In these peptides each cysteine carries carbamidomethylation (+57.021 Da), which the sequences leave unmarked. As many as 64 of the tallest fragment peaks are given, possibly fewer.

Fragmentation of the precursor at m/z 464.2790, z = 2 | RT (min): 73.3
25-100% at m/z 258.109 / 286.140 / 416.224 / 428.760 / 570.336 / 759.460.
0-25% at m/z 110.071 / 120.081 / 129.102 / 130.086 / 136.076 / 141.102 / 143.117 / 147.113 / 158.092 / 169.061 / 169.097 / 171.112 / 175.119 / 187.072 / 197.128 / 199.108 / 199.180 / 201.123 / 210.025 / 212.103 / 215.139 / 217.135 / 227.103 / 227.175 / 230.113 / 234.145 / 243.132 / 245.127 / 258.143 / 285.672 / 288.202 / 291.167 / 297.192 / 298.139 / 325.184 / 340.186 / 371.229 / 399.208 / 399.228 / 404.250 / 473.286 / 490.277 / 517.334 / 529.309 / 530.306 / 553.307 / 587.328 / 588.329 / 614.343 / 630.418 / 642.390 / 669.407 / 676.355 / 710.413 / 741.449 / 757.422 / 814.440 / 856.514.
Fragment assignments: [(147.11, "y1 +K"), (234.15, "y2 +S"), (291.17, "y3 +G"), (404.25, "y4 +L"), (517.33, "y5 +L"), (630.42, "y6 +L"), (759.46, "y7 +E"), (856.51, "y8 +P"), (428.76, "y8 2+"), (169.10, "b2 +AP"), (298.14, "b3 +E"), (129.10, "y1-H2O"), (130.09, "y1-NH3"), (741.45, "y7-H2O"), (371.23, "y7-H2O 2+"), (141.10, "a2"), (258.14, "int LGS"), (340.19, "int PEL")]
Top hit: APELLLGSK [0.99]
Modifications: none; Formula: C42H74N10O13; Calculated monoisotopic mass: 926.5437 Da; Precursor mass error: -0.3 ppm; Explained intensity: 28%; Bond coverage: 8 of 8; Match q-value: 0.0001; Source protein: cyclin-dependent kinase (DPMN_173418, A0A9D4IHJ6); Stretches of unproven order: none

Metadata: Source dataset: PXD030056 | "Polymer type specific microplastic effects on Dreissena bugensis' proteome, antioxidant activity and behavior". The origin of the sample is Dreissena rostriformis bugensis. Conditions of this sample: material: digestive gland. Proteolysis: trypsin. Tandem mass spectra were obtained on Q Exactive HF-X.